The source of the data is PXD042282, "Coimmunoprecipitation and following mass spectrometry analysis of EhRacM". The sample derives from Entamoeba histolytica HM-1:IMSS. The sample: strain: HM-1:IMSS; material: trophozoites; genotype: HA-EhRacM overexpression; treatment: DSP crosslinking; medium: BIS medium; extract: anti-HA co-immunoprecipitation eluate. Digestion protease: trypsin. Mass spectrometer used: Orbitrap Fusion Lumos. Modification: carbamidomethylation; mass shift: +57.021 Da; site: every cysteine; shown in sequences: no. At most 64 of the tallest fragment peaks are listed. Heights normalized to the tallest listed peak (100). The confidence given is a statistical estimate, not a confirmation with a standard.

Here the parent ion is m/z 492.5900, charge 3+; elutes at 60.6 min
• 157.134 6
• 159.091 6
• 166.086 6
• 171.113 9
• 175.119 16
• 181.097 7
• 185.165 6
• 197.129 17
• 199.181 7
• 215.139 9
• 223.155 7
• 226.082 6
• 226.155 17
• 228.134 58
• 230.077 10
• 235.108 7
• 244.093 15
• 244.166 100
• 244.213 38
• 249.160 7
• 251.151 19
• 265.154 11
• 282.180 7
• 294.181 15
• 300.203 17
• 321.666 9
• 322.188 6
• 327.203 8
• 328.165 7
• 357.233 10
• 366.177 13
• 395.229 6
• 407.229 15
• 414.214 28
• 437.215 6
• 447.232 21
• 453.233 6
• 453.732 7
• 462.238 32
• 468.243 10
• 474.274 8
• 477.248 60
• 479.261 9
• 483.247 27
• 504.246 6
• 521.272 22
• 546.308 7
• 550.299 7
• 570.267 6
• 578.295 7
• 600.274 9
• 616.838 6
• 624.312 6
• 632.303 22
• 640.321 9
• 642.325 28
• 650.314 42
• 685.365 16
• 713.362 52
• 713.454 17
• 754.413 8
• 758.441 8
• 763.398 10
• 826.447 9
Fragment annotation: y2 +PK = 244.166 | y3 +Y = 407.229 | y4 +N = 521.272 | y5 +E = 650.314 | y6 +L = 763.398 | b3 +YLH = 414.214 | b5 +ID = 642.325 | b5^2 = 321.666 | b6 +A = 713.362 | b7 +L = 826.447 | y2-H2O = 226.155 | y4-NH3 = 504.246 | y5-H2O = 632.303 | b5-H2O = 624.312 | a2 = 249.160 | a6 = 685.365 | internal HID = 366.177 | internal HIDA = 437.215 | internal LHID = 479.261
Proposed peptide: YLHIDALENYPK (prob. 99%)
Modified residues: none | Molecular formula: C69H102N16O20 | Theoretical neutral mass: 1474.7456 Da